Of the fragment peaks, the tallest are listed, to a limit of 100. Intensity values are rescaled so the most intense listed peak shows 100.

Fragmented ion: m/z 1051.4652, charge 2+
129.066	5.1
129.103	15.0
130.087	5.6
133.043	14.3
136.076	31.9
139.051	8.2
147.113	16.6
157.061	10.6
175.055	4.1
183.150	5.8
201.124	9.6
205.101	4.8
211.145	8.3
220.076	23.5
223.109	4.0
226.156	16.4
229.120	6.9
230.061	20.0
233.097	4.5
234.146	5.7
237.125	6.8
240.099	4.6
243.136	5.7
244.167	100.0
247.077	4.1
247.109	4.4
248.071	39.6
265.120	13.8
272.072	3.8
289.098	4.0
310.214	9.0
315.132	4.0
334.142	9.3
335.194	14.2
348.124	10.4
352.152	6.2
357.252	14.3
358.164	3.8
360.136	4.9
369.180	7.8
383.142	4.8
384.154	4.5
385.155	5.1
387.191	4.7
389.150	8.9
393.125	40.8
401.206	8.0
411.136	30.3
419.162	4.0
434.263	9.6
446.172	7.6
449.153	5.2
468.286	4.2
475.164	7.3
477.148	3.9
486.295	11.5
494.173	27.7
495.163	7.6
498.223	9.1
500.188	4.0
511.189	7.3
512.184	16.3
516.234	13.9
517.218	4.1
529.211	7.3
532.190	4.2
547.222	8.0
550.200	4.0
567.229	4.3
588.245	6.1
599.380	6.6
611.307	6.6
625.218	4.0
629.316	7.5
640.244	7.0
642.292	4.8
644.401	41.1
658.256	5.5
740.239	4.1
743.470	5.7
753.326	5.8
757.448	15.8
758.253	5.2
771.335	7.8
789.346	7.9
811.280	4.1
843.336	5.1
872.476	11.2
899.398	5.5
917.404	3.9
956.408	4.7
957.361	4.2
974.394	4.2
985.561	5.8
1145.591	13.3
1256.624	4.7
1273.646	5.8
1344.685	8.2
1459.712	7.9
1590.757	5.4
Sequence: C(+57.02)SYTMDAQC(+57.02)IDGTIEIPK
Posterior probability: 0.99
Mods: carbamidomethylation on C1 and carbamidomethylation on C9
Chemical formula: C87H140N22O32S3
Calculated mass: 2100.9166 Da
Mass error: -0.4 ppm
Matched intensity: 68%
Bond coverage: 15 of 17
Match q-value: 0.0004
From protein: Beta-2-glycoprotein 1 (APOH, A0A6J2FP10)
Residues: 307-324
Organism: Zalophus californianus
Precursor neutral mass: 2100.916 Da
Residues whose order the peaks leave open: C1-S2, G12-T13
Peak annotations: y1-H2O at 129.103, y1-NH3 at 130.087, a1 at 133.043, imm(Y) at 136.076, y1 at 147.113, internal-IP-CO at 183.150, internal-TM-CO at 205.101, internal-IP at 211.145, a2 at 220.076, y2-H2O at 226.156, b2-H2O at 230.061, internal-TM at 233.097, internal-YT-CO at 237.125, internal-IE at 243.136, y2 at 244.167, internal-MD at 247.077, internal-YT-H2O at 247.109, b2 at 248.071, internal-YT at 265.120, internal-QC(+57.02) at 289.098, internal-DAQ at 315.132, internal-SYT-H2O at 334.142, internal-TMD at 348.124, internal-SYT at 352.152, y3 at 357.252, internal-AQC(+57.02) at 360.136, a3 at 383.142, internal-IDGT at 387.191, internal-C(+57.02)ID at 389.150, b3-H2O at 393.125, internal-GTIE at 401.206, b3 at 411.136, internal-TMDA at 419.162, internal-MDAQ at 446.172, y4-H2O at 468.286, internal-DAQC(+57.02) at 475.164, y4 at 486.295, b4-H2O at 494.173, internal-YTMD at 511.189, b4 at 512.184, y5 at 599.380, b5-H2O at 625.218, b6-H2O at 740.239, y7 at 757.448, b6 at 758.253, b7-H2O at 811.280, y8 at 872.476, y9 at 985.561, y10 at 1145.591, y11-NH3 at 1256.624, y11 at 1273.646, y12 at 1344.685, y13 at 1459.712, y14 at 1590.757
Looks chimeric with: DLEQNTDGSGQVIVPIVTSK [z=2] - b2 at 229.120, y2 at 234.146, y3 at 335.194, b3 at 358.164, y4 at 434.263, y6 at 644.401, y7 at 743.470

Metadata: Taxonomy: Zalophus californianus. Conditions of this sample: material: plasma, undepleted. The digestion used trypsin. Instrument for these spectra: Orbitrap Fusion Lumos.